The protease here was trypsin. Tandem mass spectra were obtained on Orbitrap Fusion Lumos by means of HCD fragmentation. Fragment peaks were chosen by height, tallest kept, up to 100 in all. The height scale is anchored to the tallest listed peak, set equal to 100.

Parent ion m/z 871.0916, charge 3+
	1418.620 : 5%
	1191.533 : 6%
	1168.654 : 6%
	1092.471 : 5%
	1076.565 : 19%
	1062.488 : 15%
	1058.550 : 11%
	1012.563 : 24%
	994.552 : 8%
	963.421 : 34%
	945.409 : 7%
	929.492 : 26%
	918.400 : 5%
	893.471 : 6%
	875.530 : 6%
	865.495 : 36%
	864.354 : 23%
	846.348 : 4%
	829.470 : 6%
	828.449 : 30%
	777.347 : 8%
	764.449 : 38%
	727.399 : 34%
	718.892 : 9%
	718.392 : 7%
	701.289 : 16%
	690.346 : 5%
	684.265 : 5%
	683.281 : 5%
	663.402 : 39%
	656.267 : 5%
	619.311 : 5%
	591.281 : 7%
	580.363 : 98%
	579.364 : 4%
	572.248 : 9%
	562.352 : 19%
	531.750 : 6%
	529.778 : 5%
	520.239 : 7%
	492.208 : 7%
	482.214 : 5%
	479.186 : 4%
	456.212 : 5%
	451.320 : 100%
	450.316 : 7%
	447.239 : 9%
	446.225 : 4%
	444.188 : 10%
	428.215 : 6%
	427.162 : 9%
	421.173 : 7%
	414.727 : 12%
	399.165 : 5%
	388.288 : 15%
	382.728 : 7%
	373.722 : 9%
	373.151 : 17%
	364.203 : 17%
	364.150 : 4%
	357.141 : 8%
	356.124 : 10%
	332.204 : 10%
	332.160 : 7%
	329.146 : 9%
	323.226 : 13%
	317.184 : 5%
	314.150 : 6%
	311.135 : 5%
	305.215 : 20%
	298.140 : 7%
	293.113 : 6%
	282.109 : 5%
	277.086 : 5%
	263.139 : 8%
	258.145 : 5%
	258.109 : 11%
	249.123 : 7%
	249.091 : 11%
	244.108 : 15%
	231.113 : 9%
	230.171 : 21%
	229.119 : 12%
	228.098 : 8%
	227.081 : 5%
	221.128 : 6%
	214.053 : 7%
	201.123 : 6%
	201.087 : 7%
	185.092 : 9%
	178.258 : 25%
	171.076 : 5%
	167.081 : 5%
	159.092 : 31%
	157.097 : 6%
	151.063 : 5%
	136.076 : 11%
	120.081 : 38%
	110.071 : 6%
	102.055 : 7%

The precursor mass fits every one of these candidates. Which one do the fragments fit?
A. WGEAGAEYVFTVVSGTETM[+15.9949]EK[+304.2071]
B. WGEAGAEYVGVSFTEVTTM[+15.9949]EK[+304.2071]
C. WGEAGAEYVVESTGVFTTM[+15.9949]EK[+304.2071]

Option C.

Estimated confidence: 99%
Labelled peaks: 102.06 -> imm E; 120.08 -> imm F; 136.08 -> imm Y; 157.10 -> GV internal; 159.09 -> imm W; 201.09 -> EA internal; 201.12 -> VE-CO internal; 221.13 -> FT-CO internal; 229.12 -> VE internal; 231.11 -> FT-H2O internal; 244.11 -> b2; 249.09 -> TM[+15.9949] internal; 249.12 -> FT internal; 258.11 -> GEA internal; 258.15 -> TGV internal; 263.14 -> YV internal; 277.09 -> M[+15.9949]E internal; 293.11 -> EY internal; 305.22 -> tag ion; 329.15 -> EAGA internal; 332.20 -> y3-CH4SO²⁺; 364.15 -> AEY internal; 364.20 -> y3²⁺; 373.15 -> b3; 382.73 -> y4-CH4SO²⁺; 414.73 -> y4²⁺; 421.17 -> GAEY internal; 444.19 -> b4; 451.32 -> y1; 529.78 -> y6-H2O²⁺; 562.35 -> y2-H2O; 572.25 -> b6; 580.36 -> y2; 663.40 -> y3-CH4SO; 683.28 -> b7-H2O; 701.29 -> b7; 727.40 -> y3; 764.45 -> y4-CH4SO; 828.45 -> y4; 846.35 -> b8-H2O; 864.35 -> b8; 865.50 -> y5-CH4SO; 929.49 -> y5; 945.41 -> b9-H2O; 963.42 -> b9; 1012.56 -> y6-CH4SO; 1058.55 -> y6-H2O; 1062.49 -> b10; 1076.57 -> y6; 1168.65 -> y8-CH4SO; 1191.53 -> b11; 1418.62 -> b14-H2O